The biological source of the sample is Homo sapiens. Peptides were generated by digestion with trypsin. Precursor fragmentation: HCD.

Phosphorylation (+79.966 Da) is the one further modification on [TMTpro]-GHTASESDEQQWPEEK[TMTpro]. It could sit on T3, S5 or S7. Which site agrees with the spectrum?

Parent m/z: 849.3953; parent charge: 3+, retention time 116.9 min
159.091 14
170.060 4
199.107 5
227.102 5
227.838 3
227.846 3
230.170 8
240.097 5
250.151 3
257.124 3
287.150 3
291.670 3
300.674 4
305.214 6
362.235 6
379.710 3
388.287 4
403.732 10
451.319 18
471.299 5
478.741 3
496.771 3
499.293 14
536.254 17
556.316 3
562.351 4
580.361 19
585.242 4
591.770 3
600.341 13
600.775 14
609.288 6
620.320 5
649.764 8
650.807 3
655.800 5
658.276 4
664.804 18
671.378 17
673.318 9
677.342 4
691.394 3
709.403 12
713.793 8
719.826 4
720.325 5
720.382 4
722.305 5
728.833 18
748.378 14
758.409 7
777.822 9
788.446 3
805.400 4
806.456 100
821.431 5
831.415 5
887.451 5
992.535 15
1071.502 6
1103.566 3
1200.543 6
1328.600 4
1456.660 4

Modification at S7 explains b5^2+ at 379.710, b5 at 758.409 and b6 at 887.451; modification at S5 does not. A modification at S7 accounts for b3 at 600.341, b4 at 671.378 and b5 at 758.409, whereas one at T3 does not. So it is S7: [TMTpro]-GHTASES[Phospho]DEQQWPEEK[TMTpro].

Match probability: 0.99
Assignments:
451.319,y1
580.361,y2
709.403,y3
806.456,y4
403.732,y4^2+
992.535,y5
496.771,y5^2+
362.235,b1
499.293,b2
250.151,b2^2+
600.341,b3
300.674,b3^2+
671.378,b4
758.409,b5
379.710,b5^2+
887.451,b6
585.242,b8^2+
649.764,b9^2+
713.793,b10^2+
777.822,b11^2+
562.351,y2-H2O
691.394,y3-H2O
788.446,y4-H2O
1103.566,y6-NH3
291.670,b3-H2O^2+
478.741,b7-H3PO4^2+
1071.502,b8-H3PO4
536.254,b8-H3PO4^2+
1200.543,b9-H3PO4
600.775,b9-H3PO4^2+
1328.600,b10-H3PO4
664.804,b10-H3PO4^2+
1456.660,b11-H3PO4
728.833,b11-H3PO4^2+
471.299,a2
199.107,int. PE-CO
227.102,int. PE
257.124,int. QQ
159.091,Imm-W
305.214,tag ion